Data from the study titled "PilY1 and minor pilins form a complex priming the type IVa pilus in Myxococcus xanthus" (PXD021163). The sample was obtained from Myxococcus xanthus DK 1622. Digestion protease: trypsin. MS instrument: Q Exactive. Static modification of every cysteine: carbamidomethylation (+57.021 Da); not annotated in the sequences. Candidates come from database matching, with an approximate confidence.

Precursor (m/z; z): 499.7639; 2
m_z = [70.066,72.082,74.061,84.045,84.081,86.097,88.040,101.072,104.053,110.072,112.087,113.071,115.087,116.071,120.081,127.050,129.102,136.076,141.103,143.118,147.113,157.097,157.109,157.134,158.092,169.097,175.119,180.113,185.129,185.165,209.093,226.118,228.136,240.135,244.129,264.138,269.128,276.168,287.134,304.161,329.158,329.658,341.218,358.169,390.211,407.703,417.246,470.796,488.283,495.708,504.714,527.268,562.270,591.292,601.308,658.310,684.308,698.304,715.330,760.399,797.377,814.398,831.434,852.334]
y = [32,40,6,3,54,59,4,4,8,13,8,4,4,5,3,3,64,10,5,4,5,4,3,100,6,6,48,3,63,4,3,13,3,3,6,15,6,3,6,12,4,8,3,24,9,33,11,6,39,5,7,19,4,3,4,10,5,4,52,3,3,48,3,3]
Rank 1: AIVGMHNTR - 0.99
Formula: C41H71N15O12S
Matched intensity: 69%
Bond coverage: 7 of 8
Protein: Glu/Leu/Phe/Val dehydrogenase family protein (MXAN_1074, Q1DDD9)
Taxon: Myxococcus xanthus
Residues whose order the peaks leave open: A1-I2
Fragment annotation: 175.119 (y1); 276.168 (y2); 390.211 (y3); 527.268 (y4); 264.138 (y4^2); 658.310 (y5); 329.658 (y5^2); 715.330 (y6); 358.169 (y6^2); 814.398 (y7); 407.703 (y7^2); 185.129 (b2); 341.218 (b4); 157.109 (y1-18); 158.092 (y1-17); 698.304 (y6-17); 797.377 (y7-17); 157.134 (a2); 129.102 (int(VG-28)); 157.097 (int(VG)); 72.082 (V immonium); 74.061 (T immonium); 86.097 (L/I immonium); 104.053 (M immonium); 110.072 (H immonium); 112.087 (R-17 immonium)